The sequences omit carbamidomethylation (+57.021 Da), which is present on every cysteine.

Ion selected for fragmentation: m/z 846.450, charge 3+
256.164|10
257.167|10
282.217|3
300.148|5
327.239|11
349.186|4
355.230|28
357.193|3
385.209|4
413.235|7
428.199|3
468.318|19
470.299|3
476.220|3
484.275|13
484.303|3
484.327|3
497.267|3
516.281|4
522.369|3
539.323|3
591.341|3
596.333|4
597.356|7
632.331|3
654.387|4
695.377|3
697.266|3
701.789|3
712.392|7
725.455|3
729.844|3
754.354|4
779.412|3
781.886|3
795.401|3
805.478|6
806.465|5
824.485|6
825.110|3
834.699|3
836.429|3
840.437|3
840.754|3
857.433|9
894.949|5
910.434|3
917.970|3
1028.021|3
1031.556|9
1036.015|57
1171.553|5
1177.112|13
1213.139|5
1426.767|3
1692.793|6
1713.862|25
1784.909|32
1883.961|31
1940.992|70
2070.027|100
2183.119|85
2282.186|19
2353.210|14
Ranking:
* IAAVLEGVAAERPNDPEPLVFMAK - good, 90%
Mods: none
Monoisotopic mass: 2536.3359 Da
Backbone bonds with an ion: 10 of 23
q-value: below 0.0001
Protein: Cytochrome c-type biogenesis protein ccmI (CCNA_02850, A0A0H3CBP2)
Taxon: Caulobacter vibrioides
Measured neutral mass: 2536.328 Da
Order not fixed by the main ion series: I1-A2, A10-D15, P16-F21, M22-K24
Labelled peaks: b3 (256.164) | a4 (327.239) | y3 (349.186) | b4 (355.230) | int. AVLE (413.235) | b5 (468.318) | y9²⁺ (516.281) | b6 (597.356) | b7 (654.387) | b9-H2O (806.465) | b9 (824.485) | prec-H2O³⁺ (840.437) | y15²⁺ (857.433) | y9 (1031.556) | y22²⁺ (1177.112) | y15 (1713.862) | y16 (1784.909) | y17 (1883.961) | y18 (1940.992) | y19 (2070.027) | y20 (2183.119) | y21 (2282.186) | y22 (2353.210)

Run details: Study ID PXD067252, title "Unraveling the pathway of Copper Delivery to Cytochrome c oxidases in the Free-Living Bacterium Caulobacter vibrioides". The sample under study is from Caulobacter vibrioides NA1000. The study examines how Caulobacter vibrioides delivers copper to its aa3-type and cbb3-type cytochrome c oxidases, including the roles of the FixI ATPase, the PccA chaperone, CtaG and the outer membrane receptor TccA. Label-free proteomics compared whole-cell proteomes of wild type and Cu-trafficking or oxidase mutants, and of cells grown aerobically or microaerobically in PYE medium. Conditions of this sample: strain: NA1000; material: whole cells. Digestion: trypsin. Data acquired on timsTOF Pro.